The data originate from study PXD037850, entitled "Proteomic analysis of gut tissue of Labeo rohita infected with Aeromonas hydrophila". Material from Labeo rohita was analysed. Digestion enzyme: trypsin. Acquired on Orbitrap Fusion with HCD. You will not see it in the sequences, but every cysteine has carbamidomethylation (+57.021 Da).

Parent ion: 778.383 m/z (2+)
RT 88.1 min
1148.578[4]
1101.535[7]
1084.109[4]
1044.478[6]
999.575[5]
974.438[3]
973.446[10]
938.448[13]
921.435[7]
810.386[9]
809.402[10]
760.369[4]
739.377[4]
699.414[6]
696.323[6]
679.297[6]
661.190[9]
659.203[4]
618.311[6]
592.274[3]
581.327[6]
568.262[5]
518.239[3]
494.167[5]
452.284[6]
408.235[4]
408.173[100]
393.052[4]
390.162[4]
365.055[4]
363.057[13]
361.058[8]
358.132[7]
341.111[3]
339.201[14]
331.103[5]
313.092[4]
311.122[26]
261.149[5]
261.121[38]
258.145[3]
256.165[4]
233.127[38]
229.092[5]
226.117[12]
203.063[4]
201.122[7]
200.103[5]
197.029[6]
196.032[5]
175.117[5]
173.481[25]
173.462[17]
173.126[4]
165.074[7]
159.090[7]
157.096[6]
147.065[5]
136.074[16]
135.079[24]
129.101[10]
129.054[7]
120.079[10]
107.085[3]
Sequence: NNEPQLLEPIPYE
Certainty: near certain
Mods: none
Monoisotopic mass: 1554.7566 Da
From protein: Large ribosomal subunit protein eL21 (ROHU_014751, A0A498NSE5)
Observed mass: 1554.751 Da
Specificity: one end was not made by the enzyme
Ions assigned:
136.074: Imm-Y
229.092: b2
311.122: y2
339.201: internal-PQL
341.111: b3-NH3
358.132: b3
390.162: y3-H2O
408.173: y3
452.284: internal-PQLL
581.327: internal-PQLLE
618.311: y5
679.297: b6-NH3
696.323: b6
809.402: b7
921.435: b8-NH3
938.448: b8
1148.578: b10